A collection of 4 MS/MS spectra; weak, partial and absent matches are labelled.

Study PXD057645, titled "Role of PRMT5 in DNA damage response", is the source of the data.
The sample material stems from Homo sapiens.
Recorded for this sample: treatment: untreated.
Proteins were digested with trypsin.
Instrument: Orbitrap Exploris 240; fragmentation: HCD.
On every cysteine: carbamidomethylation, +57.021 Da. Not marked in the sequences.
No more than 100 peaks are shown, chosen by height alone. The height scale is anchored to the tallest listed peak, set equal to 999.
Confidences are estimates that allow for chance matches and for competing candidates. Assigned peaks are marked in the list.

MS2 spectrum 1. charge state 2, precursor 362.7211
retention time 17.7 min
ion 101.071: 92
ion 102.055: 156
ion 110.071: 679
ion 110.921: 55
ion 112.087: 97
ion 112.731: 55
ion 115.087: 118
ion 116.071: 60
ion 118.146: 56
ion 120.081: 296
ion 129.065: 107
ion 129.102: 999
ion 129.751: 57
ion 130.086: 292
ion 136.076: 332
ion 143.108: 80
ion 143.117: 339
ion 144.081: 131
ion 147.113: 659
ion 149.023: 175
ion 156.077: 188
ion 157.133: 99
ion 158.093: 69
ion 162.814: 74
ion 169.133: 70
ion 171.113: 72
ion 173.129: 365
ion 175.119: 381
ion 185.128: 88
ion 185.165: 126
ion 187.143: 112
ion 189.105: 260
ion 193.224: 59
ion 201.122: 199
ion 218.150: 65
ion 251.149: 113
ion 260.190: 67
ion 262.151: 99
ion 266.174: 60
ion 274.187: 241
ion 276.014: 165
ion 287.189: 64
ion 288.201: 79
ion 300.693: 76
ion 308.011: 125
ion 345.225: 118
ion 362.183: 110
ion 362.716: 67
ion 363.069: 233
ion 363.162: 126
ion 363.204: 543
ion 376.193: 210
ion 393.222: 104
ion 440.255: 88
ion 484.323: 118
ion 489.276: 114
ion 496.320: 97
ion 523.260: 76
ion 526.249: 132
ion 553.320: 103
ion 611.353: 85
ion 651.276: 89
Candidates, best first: no confident match

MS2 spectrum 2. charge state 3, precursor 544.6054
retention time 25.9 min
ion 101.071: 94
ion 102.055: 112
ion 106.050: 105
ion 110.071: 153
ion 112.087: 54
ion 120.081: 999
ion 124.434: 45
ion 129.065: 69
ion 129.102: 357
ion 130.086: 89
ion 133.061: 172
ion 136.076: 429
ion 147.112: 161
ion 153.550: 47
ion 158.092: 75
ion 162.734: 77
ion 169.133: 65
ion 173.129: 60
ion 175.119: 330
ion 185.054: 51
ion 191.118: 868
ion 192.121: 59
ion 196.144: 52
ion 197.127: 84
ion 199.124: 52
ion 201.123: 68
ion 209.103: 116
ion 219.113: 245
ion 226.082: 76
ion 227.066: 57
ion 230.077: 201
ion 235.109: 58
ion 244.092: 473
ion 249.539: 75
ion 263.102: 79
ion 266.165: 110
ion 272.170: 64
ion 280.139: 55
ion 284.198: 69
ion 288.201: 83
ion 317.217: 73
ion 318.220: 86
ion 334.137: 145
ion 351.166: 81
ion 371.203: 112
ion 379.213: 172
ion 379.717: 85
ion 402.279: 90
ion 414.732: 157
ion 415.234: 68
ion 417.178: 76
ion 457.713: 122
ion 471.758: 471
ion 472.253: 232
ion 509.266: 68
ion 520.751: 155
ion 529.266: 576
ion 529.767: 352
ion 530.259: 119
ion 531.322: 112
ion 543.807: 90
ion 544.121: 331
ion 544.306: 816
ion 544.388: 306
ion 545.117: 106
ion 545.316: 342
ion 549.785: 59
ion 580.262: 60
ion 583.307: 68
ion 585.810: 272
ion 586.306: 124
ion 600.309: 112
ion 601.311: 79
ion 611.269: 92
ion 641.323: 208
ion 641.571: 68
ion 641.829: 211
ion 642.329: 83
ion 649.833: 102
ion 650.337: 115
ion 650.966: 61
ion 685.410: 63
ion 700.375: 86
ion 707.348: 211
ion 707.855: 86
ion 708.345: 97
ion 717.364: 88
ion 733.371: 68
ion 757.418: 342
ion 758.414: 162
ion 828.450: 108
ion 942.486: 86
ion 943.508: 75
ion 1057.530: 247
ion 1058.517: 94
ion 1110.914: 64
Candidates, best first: unknown

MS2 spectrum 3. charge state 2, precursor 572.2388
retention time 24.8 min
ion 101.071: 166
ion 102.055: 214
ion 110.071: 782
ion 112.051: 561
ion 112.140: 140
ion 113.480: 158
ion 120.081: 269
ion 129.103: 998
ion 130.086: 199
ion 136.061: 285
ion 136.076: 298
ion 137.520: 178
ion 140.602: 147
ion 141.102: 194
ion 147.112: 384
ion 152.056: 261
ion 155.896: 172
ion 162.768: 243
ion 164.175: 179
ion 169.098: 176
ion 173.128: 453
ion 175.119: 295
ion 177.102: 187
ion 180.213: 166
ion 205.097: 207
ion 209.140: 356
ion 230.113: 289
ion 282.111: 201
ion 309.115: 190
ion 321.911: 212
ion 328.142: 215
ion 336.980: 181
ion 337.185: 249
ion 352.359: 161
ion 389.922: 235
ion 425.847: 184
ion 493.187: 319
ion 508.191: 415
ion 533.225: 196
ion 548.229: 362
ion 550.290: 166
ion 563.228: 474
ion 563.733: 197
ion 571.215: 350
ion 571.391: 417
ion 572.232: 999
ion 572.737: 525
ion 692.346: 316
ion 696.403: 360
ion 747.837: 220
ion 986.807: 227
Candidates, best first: unidentified

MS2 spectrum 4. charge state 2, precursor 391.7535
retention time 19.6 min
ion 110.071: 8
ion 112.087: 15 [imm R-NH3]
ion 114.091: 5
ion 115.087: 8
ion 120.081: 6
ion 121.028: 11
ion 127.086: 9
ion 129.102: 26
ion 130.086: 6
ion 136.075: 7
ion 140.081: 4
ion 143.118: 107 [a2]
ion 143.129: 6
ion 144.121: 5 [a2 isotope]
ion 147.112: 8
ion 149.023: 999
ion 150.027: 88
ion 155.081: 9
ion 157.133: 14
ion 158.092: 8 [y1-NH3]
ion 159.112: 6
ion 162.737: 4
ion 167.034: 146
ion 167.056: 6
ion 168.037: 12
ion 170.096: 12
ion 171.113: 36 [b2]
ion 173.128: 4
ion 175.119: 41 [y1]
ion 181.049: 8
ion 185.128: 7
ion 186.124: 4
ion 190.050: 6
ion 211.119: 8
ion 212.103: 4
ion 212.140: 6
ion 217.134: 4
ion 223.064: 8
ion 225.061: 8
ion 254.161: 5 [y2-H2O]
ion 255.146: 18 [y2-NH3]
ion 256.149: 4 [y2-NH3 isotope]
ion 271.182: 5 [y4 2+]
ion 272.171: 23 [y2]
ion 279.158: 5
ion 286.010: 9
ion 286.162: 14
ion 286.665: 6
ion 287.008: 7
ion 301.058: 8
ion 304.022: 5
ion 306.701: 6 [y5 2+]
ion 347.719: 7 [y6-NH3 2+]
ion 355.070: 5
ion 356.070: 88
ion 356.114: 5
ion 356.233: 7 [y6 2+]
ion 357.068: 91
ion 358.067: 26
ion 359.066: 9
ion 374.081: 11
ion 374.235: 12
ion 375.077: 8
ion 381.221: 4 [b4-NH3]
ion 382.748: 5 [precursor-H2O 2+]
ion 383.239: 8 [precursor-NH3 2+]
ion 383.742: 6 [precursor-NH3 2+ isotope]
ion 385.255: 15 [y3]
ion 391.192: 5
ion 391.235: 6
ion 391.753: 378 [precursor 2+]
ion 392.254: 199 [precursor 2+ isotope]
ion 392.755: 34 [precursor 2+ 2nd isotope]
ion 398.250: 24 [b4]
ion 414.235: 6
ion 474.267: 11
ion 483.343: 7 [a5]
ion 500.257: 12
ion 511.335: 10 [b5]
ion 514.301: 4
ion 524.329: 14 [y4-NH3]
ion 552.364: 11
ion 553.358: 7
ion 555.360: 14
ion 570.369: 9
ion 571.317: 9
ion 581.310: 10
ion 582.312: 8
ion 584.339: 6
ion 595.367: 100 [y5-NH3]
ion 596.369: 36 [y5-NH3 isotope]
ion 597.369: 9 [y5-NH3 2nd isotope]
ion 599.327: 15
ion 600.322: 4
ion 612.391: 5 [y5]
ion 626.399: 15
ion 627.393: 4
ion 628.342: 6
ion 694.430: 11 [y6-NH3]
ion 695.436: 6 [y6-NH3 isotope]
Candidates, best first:
1) AVARIPR (prob. 75%)